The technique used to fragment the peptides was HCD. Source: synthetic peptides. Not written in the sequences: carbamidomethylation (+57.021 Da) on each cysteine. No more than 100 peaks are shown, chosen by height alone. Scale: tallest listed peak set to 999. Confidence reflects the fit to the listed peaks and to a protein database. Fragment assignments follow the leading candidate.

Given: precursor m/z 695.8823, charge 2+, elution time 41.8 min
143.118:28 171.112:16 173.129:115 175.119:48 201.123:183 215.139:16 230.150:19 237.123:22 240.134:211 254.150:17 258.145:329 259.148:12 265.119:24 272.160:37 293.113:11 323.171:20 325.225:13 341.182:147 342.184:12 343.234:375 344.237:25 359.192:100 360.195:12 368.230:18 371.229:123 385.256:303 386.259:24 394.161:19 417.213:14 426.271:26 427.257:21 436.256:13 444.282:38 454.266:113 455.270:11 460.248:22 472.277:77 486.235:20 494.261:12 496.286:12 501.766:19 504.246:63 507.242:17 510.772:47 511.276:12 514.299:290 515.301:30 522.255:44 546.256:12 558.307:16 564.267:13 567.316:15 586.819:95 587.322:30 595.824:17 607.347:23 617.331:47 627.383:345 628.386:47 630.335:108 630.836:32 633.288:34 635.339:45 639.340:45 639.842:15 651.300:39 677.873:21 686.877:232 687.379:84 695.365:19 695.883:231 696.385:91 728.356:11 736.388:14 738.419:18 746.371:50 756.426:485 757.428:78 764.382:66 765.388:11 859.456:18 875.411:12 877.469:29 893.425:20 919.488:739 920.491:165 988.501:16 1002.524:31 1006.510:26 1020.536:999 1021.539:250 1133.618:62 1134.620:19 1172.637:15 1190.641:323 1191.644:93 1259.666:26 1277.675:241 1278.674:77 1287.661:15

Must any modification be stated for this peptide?
Modifications to report: none.

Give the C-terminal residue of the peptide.
R (arginine).

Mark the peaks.
175.119 is y1 | 385.256 is y3 | 514.299 is y4 | 627.383 is y5 | 756.426 is y6 | 919.488 is y7 | 460.248 is y7++ | 1020.536 is y8 | 510.772 is y8++ | 1133.618 is y9 | 567.316 is y9++ | 1190.641 is y10 | 595.824 is y10++ | 1277.675 is y11 | 639.340 is y11++ | 201.123 is b2 | 258.145 is b3 | 371.229 is b4 | 472.277 is b5 | 635.339 is b6 | 764.382 is b7 | 877.469 is b8 | 1006.510 is b9 | 368.230 is y3-NH3 | 496.286 is y4-H2O | 738.419 is y6-H2O | 1002.524 is y8-H2O | 501.766 is y8-H2O++ | 558.307 is y9-H2O++ | 1172.637 is y10-H2O | 586.819 is y10-H2O++ | 1259.666 is y11-H2O | 630.335 is y11-H2O++ | 240.134 is b3-H2O | 454.266 is b5-H2O | 617.331 is b6-H2O | 746.371 is b7-H2O | 859.456 is b8-H2O | 988.501 is b9-H2O | 173.129 is a2 | 230.150 is a3 | 343.234 is a4 | 444.282 is a5 | 607.347 is a6 | 736.388 is a7 | 686.877 is precursor-H2O++ | 695.883 is precursor++ | 143.118 is int GL-CO | 171.112 is int GL | 215.139 is int LT | 237.123 is int TY-CO | 254.150 is int GLT-H2O | 265.119 is int TY | 272.160 is int GLT | 293.113 is int YE | 359.192 is int SGLT | 394.161 is int TYE | 507.242 is int LTYE | 259.148 is b3 isotope | 344.237 is a4 isotope | 360.195 is int SGLT isotope | 386.259 is y3 isotope | 455.270 is b5-H2O isotope | 511.276 is y8++ isotope | 515.301 is y4 isotope | 587.322 is y10-H2O++ isotope | 628.386 is y5 isotope | 630.836 is y11-H2O++ isotope | 639.842 is y11++ isotope | 687.379 is precursor-H2O++ isotope | 696.385 is precursor++ isotope | 757.428 is y6 isotope | 765.388 is b7 isotope | 920.491 is y7 isotope | 1021.539 is y8 isotope | 1134.620 is y9 isotope | 1191.644 is y10 isotope | 1278.674 is y11 isotope

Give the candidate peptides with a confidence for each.
ISGLTYEIEPIR 0.99

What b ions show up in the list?
b2, b3, b4, b5, b6, b7, b8 and b9.